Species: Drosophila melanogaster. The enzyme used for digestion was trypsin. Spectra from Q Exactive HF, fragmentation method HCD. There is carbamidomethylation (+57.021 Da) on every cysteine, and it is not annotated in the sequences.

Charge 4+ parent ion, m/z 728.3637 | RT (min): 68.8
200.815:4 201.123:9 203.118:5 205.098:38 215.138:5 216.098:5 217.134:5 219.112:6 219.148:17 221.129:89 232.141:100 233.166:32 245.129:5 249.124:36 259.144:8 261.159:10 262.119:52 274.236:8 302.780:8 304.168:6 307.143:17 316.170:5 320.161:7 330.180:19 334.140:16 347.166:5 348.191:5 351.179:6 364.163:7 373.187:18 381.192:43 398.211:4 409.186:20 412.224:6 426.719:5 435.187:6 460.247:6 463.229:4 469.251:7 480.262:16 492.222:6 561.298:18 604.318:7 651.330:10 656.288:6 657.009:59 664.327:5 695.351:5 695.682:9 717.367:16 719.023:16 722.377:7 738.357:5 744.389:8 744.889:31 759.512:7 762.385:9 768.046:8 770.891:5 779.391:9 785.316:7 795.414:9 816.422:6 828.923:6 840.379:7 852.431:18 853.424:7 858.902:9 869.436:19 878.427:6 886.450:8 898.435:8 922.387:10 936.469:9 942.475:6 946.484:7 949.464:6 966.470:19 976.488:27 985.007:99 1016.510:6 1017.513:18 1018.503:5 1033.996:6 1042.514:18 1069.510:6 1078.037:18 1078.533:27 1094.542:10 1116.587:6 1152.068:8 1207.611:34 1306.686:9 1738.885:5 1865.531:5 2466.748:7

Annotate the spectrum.
  232.141 y2+ +GR
  347.166 y3+ +D
  460.247 y4+ +L
  561.298 y5+ +T
  795.414 y7+ +PH
  398.211 y7++
  852.431 y8+ +G
  426.719 y8++
  966.470 y9+ +N
  1094.542 y10+ +Q
  1207.611 y11+ +L
  604.318 y11++
  1306.686 y12+ +V
  722.377 y13++ +H
  779.391 y14++ +N
  828.923 y15++ +V
  936.469 y17++ +TN
  985.007 y18++ +P
  657.009 y18+++
  1042.514 y19++ +D
  695.351 y19+++
  1078.037 y20++ +A
  719.023 y20+++
  768.046 y21+++ +F
  205.098 b2+ +GF
  262.119 b3+ +G
  409.186 b4+ +F
  949.464 y9-NH3+
  770.891 y14-NH3++
  976.488 y18-NH3++
  1033.996 y19-NH3++
  1069.510 y20-NH3++
  738.357 b7-H2O+
  381.192 a4+
  201.123 int VT
  215.138 int TL
  216.098 int TN
  219.112 int FA
  221.129 int TF-CO
  249.124 int TF
  304.168 int GFV
  320.161 int TFA
  330.180 int FVT-H2O
  334.140 int FAD
  348.191 int FVT
  351.179 int VNH
  435.187 int TFAD
  695.682 y19+++ iso1
  1078.533 y20++ iso1

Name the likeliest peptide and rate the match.
GFGFVTFADPTNVNHVLQNGPHTLDGR 0.99

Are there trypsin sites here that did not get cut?
There are none.

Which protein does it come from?
Heterogeneous nuclear ribonucleoprotein 27C (Hrb27C, P48809), residues 49 to 75 (other genes whose proteins hold it: 1).